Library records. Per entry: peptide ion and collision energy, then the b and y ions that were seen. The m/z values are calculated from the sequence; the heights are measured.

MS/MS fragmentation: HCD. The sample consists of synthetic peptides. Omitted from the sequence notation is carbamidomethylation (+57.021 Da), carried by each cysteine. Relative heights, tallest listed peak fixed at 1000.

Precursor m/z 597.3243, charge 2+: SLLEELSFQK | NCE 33
147.113:103 <y1>
201.123:1000 <b2>
275.171:161 <y2>
311.682:4 <y5^2+>
314.207:172 <b3>
422.240:217 <y3>
443.250:59 <b4>
497.266:58 <y8^2+>
509.272:440 <y4>
572.293:58 <b5>
622.356:301 <y5>
685.377:8 <b6>
751.398:586 <y6>
880.441:796 <y7>
993.525:787 <y8>
1106.609:4 <y9>

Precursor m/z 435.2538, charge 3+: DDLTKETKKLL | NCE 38
132.102:840 <y1>
187.144:731 <y3^2+>
231.061:1000 <b2>
245.186:555 <y2>
251.192:21 <y4^2+>
301.715:276 <y5^2+>
344.145:129 <b3>
373.281:720 <y3>
430.284:476 <y7^2+>
445.193:115 <b4>
480.808:705 <y8^2+>
501.376:282 <y4>
537.350:212 <y9^2+>
586.830:26 <b10^2+>
594.864:36 <y10^2+>
602.424:282 <y5>
702.330:51 <b6>
731.466:319 <y6>
859.561:140 <y7>
931.473:18 <b8>
960.609:72 <y8>

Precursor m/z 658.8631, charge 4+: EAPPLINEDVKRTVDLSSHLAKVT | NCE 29
110.071:124 <immonium H>
120.066:373 <y1>
201.087:161 <b2>
219.134:118 <y2>
334.708:66 <y6^2+>
347.229:91 <y3>
478.282:295 <y9^2+>
531.350:77 <y5>
551.993:231 <y15^3+>
671.364:271 <y18^3+>
709.059:355 <y19^3+>
746.753:157 <y20^3+>
779.104:1000 <y21^3+>
811.455:583 <y22^3+>
1006.542:142 <y18^2+>
1119.626:118 <y20^2+>

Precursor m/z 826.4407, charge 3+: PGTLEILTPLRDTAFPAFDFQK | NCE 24
147.113:78 <y1>
155.081:116 <b2>
256.129:206 <b3>
275.171:28 <y2>
369.213:211 <b4>
422.240:89 <y3>
426.716:107 <y7^2+>
498.256:330 <b5>
500.250:60 <y8^2+>
537.267:39 <y4>
596.358:76 <b11^2+>
611.340:269 <b6>
653.872:58 <b12^2+>
684.335:49 <y5>
704.396:69 <b13^2+>
724.424:189 <b7>
739.914:128 <b14^2+>
813.448:248 <b15^2+>
825.472:119 <b8>
826.925:1000 <y14^2+>
852.425:385 <y7>
877.449:520 <y15^2+>
897.493:64 <b17^2+>
933.991:692 <y16^2+>
990.533:507 <y17^2+>
999.493:100 <y8>
1028.541:58 <b19^2+>
1055.054:545 <y18^2+>
1102.075:37 <b20^2+>
1111.596:183 <y19^2+>
1162.120:128 <y20^2+>
1190.631:162 <y21^2+>

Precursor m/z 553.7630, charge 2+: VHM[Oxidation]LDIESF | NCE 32
166.086:1000 <y1>
237.135:194 <b2>
253.118:864 <y2>
306.644:52 <b5^2+>
363.186:13 <b6^2+>
382.161:11 <y3>
384.170:238 <b3>
427.707:26 <b7^2+>
471.223:24 <b8^2+>
497.254:111 <b4>
612.281:587 <b5>
725.365:442 <b6>
854.408:334 <b7>
941.440:84 <b8>

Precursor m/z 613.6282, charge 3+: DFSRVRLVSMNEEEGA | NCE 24
147.076:438 <y2>
276.119:63 <y3>
487.283:55 <b8^2+>
596.319:84 <b10^2+>
653.340:190 <b11^2+>
717.862:332 <b12^2+>
782.383:633 <b13^2+>
846.904:1000 <b14^2+>
875.415:303 <b15^2+>

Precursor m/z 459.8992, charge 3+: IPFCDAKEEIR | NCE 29
175.119:63 <y1>
211.144:27 <b2>
288.203:170 <y2>
337.695:47 <y5^2+>
373.214:283 <y6^2+>
417.246:60 <y3>
430.727:20 <y7^2+>
510.743:244 <y8^2+>
546.288:234 <y4>
584.277:539 <y9^2+>
632.803:1000 <y10^2+>
674.383:69 <y5>
745.420:79 <y6>
860.447:115 <y7>
1020.478:163 <y8>
1090.487:5 <b9>
1167.546:50 <y9>

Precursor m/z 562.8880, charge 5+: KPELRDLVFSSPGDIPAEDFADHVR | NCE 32
175.119:188 <y1>
206.127:48 <y3^2+>
226.155:35 <b2>
263.640:17 <y4^2+>
274.187:71 <y2>
287.140:7 <y7^3+>
299.159:15 <y5^2+>
355.198:81 <b3>
370.208:10 <b6^2+>
372.693:69 <y6^2+>
386.184:581 <y10^3+>
411.246:209 <y3>
426.751:27 <b7^2+>
430.206:50 <y7^2+>
468.282:8 <b4>
476.285:124 <b8^2+>
494.728:86 <y8^2+>
513.579:95 <y14^3+>
514.603:15 <b14^3+>
526.273:118 <y4>
530.246:182 <y9^2+>
549.819:113 <b9^2+>
552.298:16 <b15^3+>
578.773:1000 <y10^2+>
593.335:117 <b10^2+>
597.310:166 <y5>
635.315:39 <y11^2+>
636.851:320 <b11^2+>
713.888:49 <b13^2+>
721.339:17 <y13^2+>
739.410:23 <b6>
744.379:130 <y6>
762.386:46 <b21^3+>
769.865:19 <y14^2+>
771.402:554 <b14^2+>
827.944:32 <b15^2+>
852.494:20 <b7>
859.406:114 <y7>
951.562:42 <b8>
988.448:105 <y8>
1059.485:81 <y9>
1098.631:20 <b9>
1156.538:36 <y10>
1185.663:10 <b10>
1272.695:18 <b11>